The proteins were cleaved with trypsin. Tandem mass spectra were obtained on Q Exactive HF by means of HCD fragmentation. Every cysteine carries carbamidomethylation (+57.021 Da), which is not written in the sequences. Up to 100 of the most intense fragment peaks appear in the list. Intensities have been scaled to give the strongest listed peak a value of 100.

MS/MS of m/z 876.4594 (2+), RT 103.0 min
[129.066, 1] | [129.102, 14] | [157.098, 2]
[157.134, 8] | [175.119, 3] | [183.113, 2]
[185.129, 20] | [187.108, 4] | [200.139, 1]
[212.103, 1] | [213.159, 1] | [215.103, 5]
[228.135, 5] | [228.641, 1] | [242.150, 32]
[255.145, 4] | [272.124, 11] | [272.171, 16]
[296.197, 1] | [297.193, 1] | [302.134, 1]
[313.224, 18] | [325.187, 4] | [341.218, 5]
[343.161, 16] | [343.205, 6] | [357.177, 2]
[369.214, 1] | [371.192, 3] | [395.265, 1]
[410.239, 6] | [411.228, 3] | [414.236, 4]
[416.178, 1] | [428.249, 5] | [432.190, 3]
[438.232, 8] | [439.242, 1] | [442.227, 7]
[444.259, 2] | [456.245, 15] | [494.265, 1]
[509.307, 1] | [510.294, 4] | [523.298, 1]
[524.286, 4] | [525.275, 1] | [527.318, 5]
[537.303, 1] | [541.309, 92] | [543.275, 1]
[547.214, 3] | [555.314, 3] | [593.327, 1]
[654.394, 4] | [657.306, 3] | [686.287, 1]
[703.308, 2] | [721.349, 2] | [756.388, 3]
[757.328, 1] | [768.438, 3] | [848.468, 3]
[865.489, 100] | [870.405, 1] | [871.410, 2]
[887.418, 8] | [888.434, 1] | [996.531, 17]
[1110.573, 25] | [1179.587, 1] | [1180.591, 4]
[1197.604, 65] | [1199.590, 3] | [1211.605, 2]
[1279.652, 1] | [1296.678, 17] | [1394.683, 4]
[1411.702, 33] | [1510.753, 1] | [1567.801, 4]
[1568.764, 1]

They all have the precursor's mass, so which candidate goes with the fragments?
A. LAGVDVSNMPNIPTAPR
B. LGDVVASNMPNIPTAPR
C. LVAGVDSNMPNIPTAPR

A = LAGVDVSNMPNIPTAPR. Number of matched b and y ions: 21 for A, 15 for B and 18 for C.

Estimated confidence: high
Peak annotations: 175.119: y1 | 272.171: y2 | 343.205: y3 | 444.259: y4 | 541.309: y5 | 654.394: y6 | 768.438: y7 | 865.489: y8 | 996.531: y9 | 1110.573: y10 | 1197.604: y11 | 1296.678: y12 | 1411.702: y13 | 1567.801: y15 | 185.129: b2 | 242.150: b3 | 341.218: b4 | 456.245: b5 | 555.314: b6 | 756.388: b8 | 1211.605: b12 | 255.145: y2-NH3 | 523.298: y5-H2O | 524.286: y5-NH3 | 848.468: y8-NH3 | 1179.587: y11-H2O | 1279.652: y12-NH3 | 1394.683: y13-NH3 | 438.232: b5-H2O | 537.303: b6-H2O | 870.405: b9-NH3 | 157.134: a2 | 313.224: a4 | 428.249: a5 | 527.318: a6 | 129.066: internal-AG | 129.102: internal-GV-CO | 157.098: internal-GV | 187.108: internal-VS | 200.139: internal-NI-CO | 212.103: internal-PN | 215.103: internal-VD | 228.135: internal-NI | 272.124: internal-GVD | 302.134: internal-DVS | 325.187: internal-PNI | 343.161: internal-AGVD | 371.192: internal-GVDV | 416.178: internal-DVSN | 432.190: internal-VSNM